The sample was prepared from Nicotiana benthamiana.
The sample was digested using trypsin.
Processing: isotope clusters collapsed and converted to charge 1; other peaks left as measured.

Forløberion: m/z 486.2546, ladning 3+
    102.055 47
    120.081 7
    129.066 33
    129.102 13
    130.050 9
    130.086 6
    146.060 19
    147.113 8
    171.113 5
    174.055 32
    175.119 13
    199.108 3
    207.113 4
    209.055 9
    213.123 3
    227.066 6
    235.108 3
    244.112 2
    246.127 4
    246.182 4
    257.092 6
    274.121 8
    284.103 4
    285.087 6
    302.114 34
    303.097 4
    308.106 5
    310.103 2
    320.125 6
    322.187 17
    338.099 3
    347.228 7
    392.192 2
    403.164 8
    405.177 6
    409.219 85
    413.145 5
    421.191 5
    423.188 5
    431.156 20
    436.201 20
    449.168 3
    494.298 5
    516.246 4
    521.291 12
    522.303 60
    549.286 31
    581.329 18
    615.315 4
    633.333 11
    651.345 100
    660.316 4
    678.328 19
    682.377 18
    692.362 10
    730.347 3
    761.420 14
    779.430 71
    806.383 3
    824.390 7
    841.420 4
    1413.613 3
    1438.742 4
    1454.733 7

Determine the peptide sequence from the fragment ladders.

The 3+ precursor ion, m/z 486.2546, has neutral mass 1455.742 Da.

Here is the y series, read from the C-terminus and starting from water plus a proton (19.018):
y1 147.113: +128.095 = K
y2 246.182: +99.069 = V
y3 347.228: +101.046 = T
y4 494.298: +147.070 = F
y5 581.329: +87.031 = S
y6 682.377: +101.048 = T
y7 779.430: +97.053 = P
From the final y ion to the full peptide (MH+): 677.32 = a gap (residues unknown)

b fragments, read from the N-terminus, starting with one proton (1.007):
b 436.201: +435.194 = a gap (residues unknown)
b 549.286: +113.085 = L/I
b 678.328: +129.042 = E

Putting the steps together: {435.194}LEPTSFTVK. This is not a full sequence. L stands for leucine or isoleucine, which have the same mass.

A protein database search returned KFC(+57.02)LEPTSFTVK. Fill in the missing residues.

KFC(+57.02) weighs 435.194, for the gap of 435.194.
The whole peptide comes to 1455.743 Da, against 1455.742 measured.

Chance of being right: 99%
Fragment matches: 147.11 (y1), 246.18 (y2), 347.23 (y3), 494.30 (y4), 581.33 (y5), 682.38 (y6), 779.43 (y7), 436.20 (b3), 549.29 (b4), 678.33 (b5), 129.10 (y1-H2O), 130.09 (y1-NH3), 761.42 (y7-H2O), 660.32 (b5-H2O), 521.29 (a4), 403.16 (internal C(+57.02)LE), 421.19 (internal FC(+57.02)L), 102.06 (immonium E), 120.08 (immonium F)